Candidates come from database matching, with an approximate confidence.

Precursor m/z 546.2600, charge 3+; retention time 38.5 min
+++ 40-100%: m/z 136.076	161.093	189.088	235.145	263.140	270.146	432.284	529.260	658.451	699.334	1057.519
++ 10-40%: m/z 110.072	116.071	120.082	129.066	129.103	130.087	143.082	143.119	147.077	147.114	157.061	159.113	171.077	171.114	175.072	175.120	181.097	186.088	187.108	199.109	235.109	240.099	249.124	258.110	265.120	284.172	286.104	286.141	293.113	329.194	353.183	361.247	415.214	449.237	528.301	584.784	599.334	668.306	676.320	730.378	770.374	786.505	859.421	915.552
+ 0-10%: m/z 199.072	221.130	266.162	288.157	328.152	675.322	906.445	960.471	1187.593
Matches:
1) TSVYQ(deam)PTEMALMHK (fairly confident)
Mods: deamidation on Q5; Elemental formula: C71H113N17O23S2; Monoisotopic mass: 1635.7637 Da; Mass error: -3.4 ppm; Explained intensity: 60%; Cleavages seen: 11 of 13; Organism: Homo sapiens; Residues whose order the peaks leave open: T1-S2, Y4-Q5
Peak annotations:
147.114  y(1)
284.172  y(2)
415.214  y(3)
528.301  y(4)
599.334  y(5)
730.378  y(6)
859.421  y(7)
960.471  y(8)
1057.519  y(9)
529.260  y(9)++
675.322  y(11)++
189.088  b(2)
288.157  b(3)
129.103  y(1)-H2O
130.087  y(1)-NH3
266.162  y(2)-H2O
584.784  y(10)-H2O++
171.077  b(2)-H2O
270.146  b(3)-H2O
161.093  a(2)
159.113  int. SV-CO
171.114  int. PT-CO
181.097  int. PT-H2O
187.108  int. SV
199.109  int. PT
235.145  int. VY-CO
263.140  int. VY
265.120  int. YQ(deam)-CO
293.113  int. YQ(deam)
328.152  int. Q(deam)PT
110.072  Imm-H
136.076  Imm-Y

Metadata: The sample originates from Homo sapiens. Dissociation method: HCD.